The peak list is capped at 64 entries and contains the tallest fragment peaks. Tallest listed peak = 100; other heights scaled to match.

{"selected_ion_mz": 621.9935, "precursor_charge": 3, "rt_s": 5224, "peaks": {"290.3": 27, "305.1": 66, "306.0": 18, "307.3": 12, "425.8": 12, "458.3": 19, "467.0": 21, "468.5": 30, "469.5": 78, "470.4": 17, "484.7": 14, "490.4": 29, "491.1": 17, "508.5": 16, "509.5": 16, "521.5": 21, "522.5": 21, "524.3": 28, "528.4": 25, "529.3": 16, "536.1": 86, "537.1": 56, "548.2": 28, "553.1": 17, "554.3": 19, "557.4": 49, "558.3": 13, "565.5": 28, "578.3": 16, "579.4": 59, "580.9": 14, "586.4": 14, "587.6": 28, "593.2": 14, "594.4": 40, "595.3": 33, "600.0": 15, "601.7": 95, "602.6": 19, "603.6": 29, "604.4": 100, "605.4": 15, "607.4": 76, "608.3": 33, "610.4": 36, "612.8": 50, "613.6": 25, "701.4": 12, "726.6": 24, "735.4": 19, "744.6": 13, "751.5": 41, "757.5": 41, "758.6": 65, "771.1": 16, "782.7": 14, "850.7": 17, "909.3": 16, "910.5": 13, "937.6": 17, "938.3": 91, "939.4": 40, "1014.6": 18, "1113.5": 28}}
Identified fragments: 490.4 y4 | 604.4 y5 +N | 751.5 y6 +F | 425.8 y7(2+) +V | 726.6 y13(2+) | 458.3 b9(2+) | 1014.6 b10 +V | 1113.5 b11 +V | 557.4 b11(2+) | 744.6 b14(2+) +FNL | 586.4 y5-18 or a6 | 850.7 y7 or b16-18(2+) | 605.4 y5 M+1
Top hit: ELGLNSETAVVFNLTEK
Conf.: very likely
Elemental formula: C82H134N20O29 | Calculated monoisotopic mass: 1862.9626 Da | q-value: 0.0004 | Residues the ladder does not order: E1-L4, N5-A9, T15-K17

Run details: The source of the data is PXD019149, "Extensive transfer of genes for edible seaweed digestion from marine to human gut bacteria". Taxon: Bacteroides thetaiotaomicron. Bacteroides thetaiotaomicron strain 3731 was grown on seaweed-derived carrageenan or galactose as the sole carbon source, in triplicate. Soluble, secreted and membrane proteomes were enriched and analysed by LC-MS/MS to find proteins used in seaweed polysaccharide degradation. Recorded for this sample: strain: 3731. Protein digestion was performed with trypsin. Peptides were fragmented with CID and the spectra were recorded on LTQ Orbitrap Classic. Fragments were measured at unit resolution, so match them within 0.5 m/z.